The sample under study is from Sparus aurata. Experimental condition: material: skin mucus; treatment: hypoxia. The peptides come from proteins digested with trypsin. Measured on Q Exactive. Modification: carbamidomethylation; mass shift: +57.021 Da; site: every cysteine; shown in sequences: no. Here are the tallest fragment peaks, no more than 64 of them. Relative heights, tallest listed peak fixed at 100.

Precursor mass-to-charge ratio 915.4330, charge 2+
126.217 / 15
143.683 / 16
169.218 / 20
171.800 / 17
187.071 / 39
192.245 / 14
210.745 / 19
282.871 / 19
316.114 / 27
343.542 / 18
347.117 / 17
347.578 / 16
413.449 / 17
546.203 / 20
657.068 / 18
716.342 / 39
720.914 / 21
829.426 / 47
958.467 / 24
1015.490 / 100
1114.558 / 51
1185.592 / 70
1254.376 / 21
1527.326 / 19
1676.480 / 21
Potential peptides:
- ETGEEVAVGELGAGGGGAGGR (0.90)
Modified residues: none
Elemental formula: C73H120N24O31
Calculated mass: 1828.8551 Da
Precursor mass error: -2.0 ppm
Bonds covered: 7 of 20
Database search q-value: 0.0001
Residues whose order the peaks leave open: E1-E5, G12-R21
Explained peaks:
187.071  internal-GE
316.114  internal-GEE
546.203  b5
716.342  y10
829.426  y11
958.467  y12
1015.490  y13
1114.558  y14
1185.592  y15